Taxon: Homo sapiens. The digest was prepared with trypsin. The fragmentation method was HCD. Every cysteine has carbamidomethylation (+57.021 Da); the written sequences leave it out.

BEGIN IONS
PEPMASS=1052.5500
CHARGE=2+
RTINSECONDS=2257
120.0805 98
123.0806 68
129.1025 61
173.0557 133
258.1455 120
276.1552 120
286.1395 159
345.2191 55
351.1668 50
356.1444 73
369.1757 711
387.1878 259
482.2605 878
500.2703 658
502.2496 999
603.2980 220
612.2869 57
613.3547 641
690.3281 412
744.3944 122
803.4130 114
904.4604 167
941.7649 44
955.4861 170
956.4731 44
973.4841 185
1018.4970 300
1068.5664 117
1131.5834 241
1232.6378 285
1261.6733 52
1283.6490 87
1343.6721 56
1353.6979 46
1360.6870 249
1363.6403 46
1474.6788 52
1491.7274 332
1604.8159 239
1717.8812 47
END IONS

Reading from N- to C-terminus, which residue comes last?
Lysine, written K.

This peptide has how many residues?
18 residues.

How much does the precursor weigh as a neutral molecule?
Taking the proton mass 1.00728 off the m/z and then multiplying by 2 gives 2103.085 Da.

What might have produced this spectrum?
{"(carb)-EITLLMQTLNTLSTPEEK": "firm"}

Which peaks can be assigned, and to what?
y1-H2O = 129.1025, b1 = 173.0557, a2 = 258.1455, y2 = 276.1552, b2 = 286.1395, PEE internal = 356.1444, b3-H2O = 369.1757, b3 = 387.1878, b4-H2O = 482.2605, b4 = 500.2703, y4 = 502.2496, y5 = 603.2980, b5 = 613.3547, y6 = 690.3281, b6 = 744.3944, y7 = 803.4130, y8 = 904.4604, b8-H2O = 955.4861, b8-NH3 = 956.4731, y9 = 1018.4970, b9-H2O = 1068.5664, y10 = 1131.5834, y11 = 1232.6378, y12-NH3 = 1343.6721, y12 = 1360.6870, y13 = 1491.7274, y14 = 1604.8159

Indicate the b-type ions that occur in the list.
b1, b2, b3, b4, b5 and b6.

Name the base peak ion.
The ion at m/z 502.2496 is y4, corresponding to the last 4 residues (PEEK), charge 1+.

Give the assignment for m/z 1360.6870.
Peak at m/z 1360.6870, assigned y12: the last 12 residues (QTLNTLSTPEEK), charge 1+.

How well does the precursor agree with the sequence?
We calculate m/z 1052.5457, so the error is +4.0 ppm.